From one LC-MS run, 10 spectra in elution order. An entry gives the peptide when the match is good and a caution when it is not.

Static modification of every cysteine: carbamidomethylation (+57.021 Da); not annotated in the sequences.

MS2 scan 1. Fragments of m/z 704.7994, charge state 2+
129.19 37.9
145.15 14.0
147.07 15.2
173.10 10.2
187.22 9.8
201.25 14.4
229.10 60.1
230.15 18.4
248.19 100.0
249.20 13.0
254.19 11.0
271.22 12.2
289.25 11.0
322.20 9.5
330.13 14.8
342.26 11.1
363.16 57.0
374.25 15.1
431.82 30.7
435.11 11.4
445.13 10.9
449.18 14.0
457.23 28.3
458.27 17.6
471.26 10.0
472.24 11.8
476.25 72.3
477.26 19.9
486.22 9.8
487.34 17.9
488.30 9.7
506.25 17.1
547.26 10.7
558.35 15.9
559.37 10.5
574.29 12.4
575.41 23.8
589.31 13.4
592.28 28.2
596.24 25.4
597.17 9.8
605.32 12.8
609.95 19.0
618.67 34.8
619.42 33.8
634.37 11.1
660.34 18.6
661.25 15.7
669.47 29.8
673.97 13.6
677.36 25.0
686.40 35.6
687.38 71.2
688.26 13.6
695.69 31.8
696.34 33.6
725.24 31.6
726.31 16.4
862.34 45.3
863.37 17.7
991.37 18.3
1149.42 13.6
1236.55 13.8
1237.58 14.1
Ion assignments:
y3: 289.25
y4: 449.18
y5: 596.24
y6: 725.24
y6^2: 363.16
y7: 862.34
y7^2: 431.82
y8: 991.37
y10: 1149.42
y10^2: 575.41
y11: 1236.55
y11^2: 618.67
y12^2: 669.47
b2: 173.10
b6: 547.26
y3-H2O: 271.22
a2: 145.15
parent-H2O^2: 695.69
y5+i: 597.17
y6+i: 726.31
y7+i: 863.37
Possible peptides:
* ATSGTEHQ(deam)FCGGR (confidence 0.98)
Mods: deamidation on Q8; Calculated monoisotopic mass: 1407.5837 Da; Matched intensity: 33%; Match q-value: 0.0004

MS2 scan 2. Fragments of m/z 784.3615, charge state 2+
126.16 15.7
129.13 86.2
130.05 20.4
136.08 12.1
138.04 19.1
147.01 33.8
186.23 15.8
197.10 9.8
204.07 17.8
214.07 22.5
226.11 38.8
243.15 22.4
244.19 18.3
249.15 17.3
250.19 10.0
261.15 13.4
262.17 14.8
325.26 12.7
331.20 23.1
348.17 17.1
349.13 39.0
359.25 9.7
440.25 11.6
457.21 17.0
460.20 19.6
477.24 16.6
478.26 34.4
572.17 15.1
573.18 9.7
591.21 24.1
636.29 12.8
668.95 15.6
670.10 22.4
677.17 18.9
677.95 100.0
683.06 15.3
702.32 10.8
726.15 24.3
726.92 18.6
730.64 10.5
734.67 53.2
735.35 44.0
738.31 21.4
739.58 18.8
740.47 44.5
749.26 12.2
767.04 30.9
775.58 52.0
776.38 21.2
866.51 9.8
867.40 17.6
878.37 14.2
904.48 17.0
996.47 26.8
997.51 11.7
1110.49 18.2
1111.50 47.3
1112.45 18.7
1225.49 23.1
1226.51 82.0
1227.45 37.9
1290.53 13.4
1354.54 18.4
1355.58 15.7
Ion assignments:
y1: 147.01
y2: 262.17
y3: 349.13
y4: 478.26
y5: 591.21
y6: 738.31
y7: 867.40
y8: 996.47
y9: 1111.50
y10: 1226.51
y11: 1354.54
y11^2: 677.95
y12^2: 734.67
b2: 214.07
b4: 457.21
b5: 572.17
y1-H2O: 129.13
y3-H2O: 331.20
y4-H2O: 460.20
b2-NH3: 197.10
b3-NH3: 325.26
b4-NH3: 440.25
a2: 186.23
parent-H2O^2: 775.58
y8+i: 997.51
y9+i: 1112.45
y10+i: 1227.45
y11+i: 1355.58
Possible peptides:
* VNKDDEEFIESN(deam)K (confidence 0.85)
Mods: deamidation on N12; Calculated monoisotopic mass: 1566.7049 Da; Matched intensity: 57%; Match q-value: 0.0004

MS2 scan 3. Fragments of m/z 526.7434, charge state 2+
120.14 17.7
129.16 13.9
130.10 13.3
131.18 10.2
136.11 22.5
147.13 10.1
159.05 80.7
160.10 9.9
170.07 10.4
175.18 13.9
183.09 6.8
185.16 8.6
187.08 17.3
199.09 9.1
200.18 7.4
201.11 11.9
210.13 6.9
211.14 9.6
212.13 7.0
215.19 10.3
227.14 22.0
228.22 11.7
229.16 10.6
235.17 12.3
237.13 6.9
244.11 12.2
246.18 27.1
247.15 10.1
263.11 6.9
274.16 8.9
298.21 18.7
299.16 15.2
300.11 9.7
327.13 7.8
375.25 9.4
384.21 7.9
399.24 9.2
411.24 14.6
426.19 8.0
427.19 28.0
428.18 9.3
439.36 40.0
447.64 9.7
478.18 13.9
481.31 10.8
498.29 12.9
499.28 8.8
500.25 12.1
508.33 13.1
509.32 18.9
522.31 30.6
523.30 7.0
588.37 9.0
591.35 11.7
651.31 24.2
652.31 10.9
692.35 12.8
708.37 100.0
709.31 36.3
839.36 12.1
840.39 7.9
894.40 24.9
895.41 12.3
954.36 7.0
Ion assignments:
y1: 175.18
y2: 246.18
y3: 375.25
y4: 522.31
y5: 651.31
y6: 708.37
y7: 894.40
b3-H2O: 327.13
b4-H2O: 384.21
immonium F: 120.14
y4+i: 523.30
y5+i: 652.31
y6+i: 709.31
y7+i: 895.41
Possible peptides:
* ASWGEFQ(deam)AR (confidence 0.99)
Mods: deamidation on Q7; Calculated monoisotopic mass: 1051.4723 Da; Matched intensity: 33%; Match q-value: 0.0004

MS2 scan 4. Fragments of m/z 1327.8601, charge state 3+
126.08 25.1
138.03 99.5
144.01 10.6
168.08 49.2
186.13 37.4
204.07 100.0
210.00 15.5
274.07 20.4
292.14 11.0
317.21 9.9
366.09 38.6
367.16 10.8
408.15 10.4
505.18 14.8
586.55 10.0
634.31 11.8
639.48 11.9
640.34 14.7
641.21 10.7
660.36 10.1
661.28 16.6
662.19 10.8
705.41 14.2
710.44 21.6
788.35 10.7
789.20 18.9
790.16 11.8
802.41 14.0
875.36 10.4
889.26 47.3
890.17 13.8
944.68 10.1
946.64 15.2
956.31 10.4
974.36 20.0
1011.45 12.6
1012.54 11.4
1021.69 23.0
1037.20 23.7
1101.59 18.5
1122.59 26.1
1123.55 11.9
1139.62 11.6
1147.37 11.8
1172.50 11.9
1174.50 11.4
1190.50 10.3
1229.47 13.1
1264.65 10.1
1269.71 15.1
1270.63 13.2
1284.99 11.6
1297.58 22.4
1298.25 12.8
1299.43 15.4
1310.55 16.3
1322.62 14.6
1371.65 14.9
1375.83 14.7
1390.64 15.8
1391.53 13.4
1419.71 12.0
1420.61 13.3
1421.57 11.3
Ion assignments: none made
Possible peptides: no confident match

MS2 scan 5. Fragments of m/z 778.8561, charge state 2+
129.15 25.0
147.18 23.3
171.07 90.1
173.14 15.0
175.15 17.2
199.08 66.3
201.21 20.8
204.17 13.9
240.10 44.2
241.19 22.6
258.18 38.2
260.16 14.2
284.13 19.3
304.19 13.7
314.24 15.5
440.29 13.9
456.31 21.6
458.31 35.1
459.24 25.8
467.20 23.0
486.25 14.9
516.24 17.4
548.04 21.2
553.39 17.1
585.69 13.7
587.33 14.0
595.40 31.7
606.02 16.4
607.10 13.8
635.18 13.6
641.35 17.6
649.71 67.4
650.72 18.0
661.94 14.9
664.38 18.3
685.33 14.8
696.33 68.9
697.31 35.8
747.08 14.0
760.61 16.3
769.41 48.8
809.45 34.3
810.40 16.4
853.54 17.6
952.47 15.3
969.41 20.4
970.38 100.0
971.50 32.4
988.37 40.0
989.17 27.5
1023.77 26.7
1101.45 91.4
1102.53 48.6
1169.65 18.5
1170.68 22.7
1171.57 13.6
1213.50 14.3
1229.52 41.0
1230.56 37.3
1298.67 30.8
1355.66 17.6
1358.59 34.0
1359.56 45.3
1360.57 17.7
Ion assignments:
y1: 175.15
y2: 304.19
y3: 467.20
y5: 697.31
y6: 810.40
y7: 970.38
y8: 1101.45
y9: 1229.52
y10: 1358.59
b2: 199.08
b4: 456.31
b5: 587.33
a2: 171.07
y7+i: 971.50
y8+i: 1102.53
y9+i: 1230.56
Possible peptides:
* VVEQMCITQ(deam)YER (confidence 0.75)

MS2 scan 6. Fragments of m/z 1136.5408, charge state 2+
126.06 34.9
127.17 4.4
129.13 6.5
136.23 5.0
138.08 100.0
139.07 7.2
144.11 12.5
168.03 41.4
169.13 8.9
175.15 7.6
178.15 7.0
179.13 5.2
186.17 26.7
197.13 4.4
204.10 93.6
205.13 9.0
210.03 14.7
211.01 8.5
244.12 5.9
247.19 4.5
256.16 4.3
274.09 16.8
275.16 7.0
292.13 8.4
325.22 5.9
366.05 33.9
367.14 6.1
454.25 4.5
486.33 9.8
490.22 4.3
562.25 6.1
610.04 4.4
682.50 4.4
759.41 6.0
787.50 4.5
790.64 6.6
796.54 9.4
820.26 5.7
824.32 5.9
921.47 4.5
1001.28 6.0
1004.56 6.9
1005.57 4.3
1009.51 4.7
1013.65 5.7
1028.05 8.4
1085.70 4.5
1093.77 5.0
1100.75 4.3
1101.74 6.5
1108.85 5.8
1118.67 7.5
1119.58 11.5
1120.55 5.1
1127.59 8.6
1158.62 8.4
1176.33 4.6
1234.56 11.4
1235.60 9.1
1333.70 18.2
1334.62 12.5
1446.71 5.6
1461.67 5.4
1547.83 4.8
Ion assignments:
y1: 175.15
y2: 274.09
y4: 486.33
y7: 759.41
y10: 1004.56
y11: 1119.58
y12: 1234.56
y13: 1333.70
y14: 1446.71
y15: 1547.83
y2-H2O: 256.16
b2-H2O: 247.19
b8-H2O: 921.47
parent-H2O^2: 1127.59
y10+i: 1005.57
y11+i: 1120.55
y12+i: 1235.60
y13+i: 1334.62
Possible peptides:
* YTCTAQTIVDN(deam)SSASADLVVR (confidence 0.75)

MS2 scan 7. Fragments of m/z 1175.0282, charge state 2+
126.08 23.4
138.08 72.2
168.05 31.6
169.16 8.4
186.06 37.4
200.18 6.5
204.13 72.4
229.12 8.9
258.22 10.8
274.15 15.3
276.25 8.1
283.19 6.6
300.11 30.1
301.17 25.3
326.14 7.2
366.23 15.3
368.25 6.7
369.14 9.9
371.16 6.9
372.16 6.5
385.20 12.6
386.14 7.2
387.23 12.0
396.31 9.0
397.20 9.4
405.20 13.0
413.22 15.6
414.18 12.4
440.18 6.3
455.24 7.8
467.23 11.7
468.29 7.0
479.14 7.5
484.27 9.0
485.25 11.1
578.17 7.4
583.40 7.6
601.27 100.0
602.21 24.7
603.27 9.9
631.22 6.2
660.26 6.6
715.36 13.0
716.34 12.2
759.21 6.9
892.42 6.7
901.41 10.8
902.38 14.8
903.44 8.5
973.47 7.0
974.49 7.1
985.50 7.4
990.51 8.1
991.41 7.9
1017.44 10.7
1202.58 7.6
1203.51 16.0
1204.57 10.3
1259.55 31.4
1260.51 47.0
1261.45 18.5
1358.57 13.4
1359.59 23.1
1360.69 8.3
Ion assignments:
y2: 276.25
y3: 405.20
y5: 601.27
y6: 715.36
y7: 901.41
y10: 1202.58
y11: 1259.55
y12: 1358.57
b2: 186.06
b4: 414.18
b5: 485.25
b8: 892.42
b9: 991.41
b12: 1204.57
y2-H2O: 258.22
y3-H2O: 387.23
y5-H2O: 583.40
b2-H2O: 168.05
b3-H2O: 283.19
b4-H2O: 396.31
b4-NH3: 397.20
b5-H2O: 467.23
b6-NH3: 631.22
b7-H2O: 759.21
b9-H2O: 973.47
b9-NH3: 974.49
y5+i: 602.21
Possible peptides:
* ANN(deam)IAYEDVVGGEDWNPVEEK (confidence 0.70)
* ANNIAYEDVVGGEDWN(deam)PVEEK (confidence 0.15)
Positional isomers that this scan does not fully resolve.

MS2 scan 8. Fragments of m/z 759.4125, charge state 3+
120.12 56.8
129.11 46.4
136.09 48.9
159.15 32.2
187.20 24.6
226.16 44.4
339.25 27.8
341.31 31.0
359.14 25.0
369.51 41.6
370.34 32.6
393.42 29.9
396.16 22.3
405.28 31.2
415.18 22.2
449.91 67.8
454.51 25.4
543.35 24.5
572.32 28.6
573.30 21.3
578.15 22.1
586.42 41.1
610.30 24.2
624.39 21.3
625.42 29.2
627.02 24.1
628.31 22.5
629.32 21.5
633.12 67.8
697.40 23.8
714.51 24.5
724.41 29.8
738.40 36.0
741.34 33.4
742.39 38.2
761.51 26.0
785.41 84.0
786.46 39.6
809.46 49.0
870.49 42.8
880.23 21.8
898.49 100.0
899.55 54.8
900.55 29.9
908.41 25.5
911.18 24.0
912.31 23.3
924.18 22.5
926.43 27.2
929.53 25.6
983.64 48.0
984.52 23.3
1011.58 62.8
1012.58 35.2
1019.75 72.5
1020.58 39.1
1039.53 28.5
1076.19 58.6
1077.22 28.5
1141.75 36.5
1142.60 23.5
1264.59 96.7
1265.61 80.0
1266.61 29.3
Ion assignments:
y4: 625.42
y5: 738.40
y7: 926.43
y8: 1039.53
y10: 1264.59
y10^2: 633.12
b3: 341.31
b5: 572.32
b7: 785.41
b7^2: 393.42
b8: 898.49
b8^2: 449.91
b9: 1011.58
y7-H2O: 908.41
a1 or y1-H2O: 129.11
b11-NH3^2 or b11-H2O^2: 610.30
immonium Y: 136.09
immonium W: 159.15
b7+i: 786.46
b8+i: 899.55
b9+i: 1012.58
y10+i: 1265.61
Possible peptides:
* RLAACVNLIPQITSIYEWK with an M+1 precursor (confidence 0.80)
* RLAACVNLIPQ(deam)ITSIYEWK (confidence 0.05)

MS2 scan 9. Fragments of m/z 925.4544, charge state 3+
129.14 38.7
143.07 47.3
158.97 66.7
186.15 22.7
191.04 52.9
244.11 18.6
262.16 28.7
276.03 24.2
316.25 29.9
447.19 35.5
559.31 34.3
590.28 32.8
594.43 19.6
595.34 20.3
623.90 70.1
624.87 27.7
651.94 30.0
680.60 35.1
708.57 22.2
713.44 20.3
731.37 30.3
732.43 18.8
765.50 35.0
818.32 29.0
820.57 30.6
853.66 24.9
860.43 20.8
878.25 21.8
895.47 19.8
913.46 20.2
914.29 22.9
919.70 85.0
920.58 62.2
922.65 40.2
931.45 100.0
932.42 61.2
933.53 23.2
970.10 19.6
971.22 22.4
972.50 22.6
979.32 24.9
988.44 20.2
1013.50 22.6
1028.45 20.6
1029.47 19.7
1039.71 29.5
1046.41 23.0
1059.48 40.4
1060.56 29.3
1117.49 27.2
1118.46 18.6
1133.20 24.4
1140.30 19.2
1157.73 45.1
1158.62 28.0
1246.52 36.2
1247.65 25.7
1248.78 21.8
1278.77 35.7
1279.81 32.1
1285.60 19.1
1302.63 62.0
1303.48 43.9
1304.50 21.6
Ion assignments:
y2: 262.16
y4: 447.19
y5: 594.43
y6: 731.37
y7: 860.43
y8: 988.44
y9: 1059.48
y11: 1302.63
y11^2: 651.94
y12^2: 708.57
y15^2: 922.65
y16^2: 979.32
y19^2: 1157.73
y22^2: 1278.77
b3: 276.03
b6: 590.28
b8: 818.32
b9: 931.45
b10: 1117.49
b10^2: 559.31
b11: 1246.52
b11^2: 623.90
b12^2: 680.60
y1-H2O: 129.14
y2-H2O: 244.11
y6-H2O: 713.44
y11-NH3: 1285.60
y16-H2O^2: 970.10
b18-H2O^2: 1013.50
a2: 191.04
b9-H2O or y15-H2O^2: 913.46
parent-H2O^3: 919.70
immonium W: 158.97
y6+i: 732.43
b9+i: 932.42
y9+i: 1060.56
b10+i: 1118.46
b11+i: 1247.65
y11+i: 1303.48
Possible peptides:
* SMGGKEDLIWELLNQ(deam)AQEHFGKDK (confidence 0.70)
* SMGGKEDLIWELLN(deam)QAQEHFGKDK (confidence 0.20)
* SMGGKEDLIWELLNQAQ(deam)EHFGKDK (confidence 0.05)
Positional isomers that this scan does not fully resolve.

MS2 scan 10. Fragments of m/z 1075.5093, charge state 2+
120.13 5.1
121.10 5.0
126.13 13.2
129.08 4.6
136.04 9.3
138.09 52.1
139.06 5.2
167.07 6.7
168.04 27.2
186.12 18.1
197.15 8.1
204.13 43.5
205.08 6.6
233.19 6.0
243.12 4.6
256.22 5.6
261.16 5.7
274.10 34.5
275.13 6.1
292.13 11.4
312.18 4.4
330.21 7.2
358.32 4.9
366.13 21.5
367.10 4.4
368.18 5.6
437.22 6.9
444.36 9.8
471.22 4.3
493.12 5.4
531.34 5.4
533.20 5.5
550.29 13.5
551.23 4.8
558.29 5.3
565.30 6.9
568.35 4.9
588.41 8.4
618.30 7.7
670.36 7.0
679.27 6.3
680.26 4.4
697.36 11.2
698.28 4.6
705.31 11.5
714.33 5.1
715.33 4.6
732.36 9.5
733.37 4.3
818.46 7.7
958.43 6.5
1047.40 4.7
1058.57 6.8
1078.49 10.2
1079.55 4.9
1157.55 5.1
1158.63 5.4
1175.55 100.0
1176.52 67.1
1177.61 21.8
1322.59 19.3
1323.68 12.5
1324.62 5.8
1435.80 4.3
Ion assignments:
y4: 444.36
y5: 531.34
y6: 618.30
y7: 705.31
y8: 818.46
y10: 1078.49
y11: 1175.55
y11^2: 588.41
y12: 1322.59
y13: 1435.80
b2: 261.16
y1-H2O: 129.08
y11-H2O: 1157.55
y11-NH3: 1158.63
b2-H2O: 243.12
b4-H2O: 493.12
b5-H2O: 550.29
b6-H2O: 697.36
b8-NH3: 958.43
a2: 233.19
immonium F: 120.13
immonium Y: 136.04
y10+i: 1079.55
y11+i: 1176.52
y12+i: 1323.68
Possible peptides:
* Q(deam)MSYGFLFPPYLSSSPEAK (confidence 0.99)
Mods: deamidation on Q1; Calculated monoisotopic mass: 2149.0078 Da; Matched intensity: 46%; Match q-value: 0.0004

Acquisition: Species: Homo sapiens. Sample details: material: cerebrospinal fluid; clinical group: non-pregnant. Peptides were produced with trypsin as the protease. Mass spectrometer: Orbitrap Fusion Lumos. Fragmentation method: HCD. Expect fragment mass errors of up to 0.5 m/z.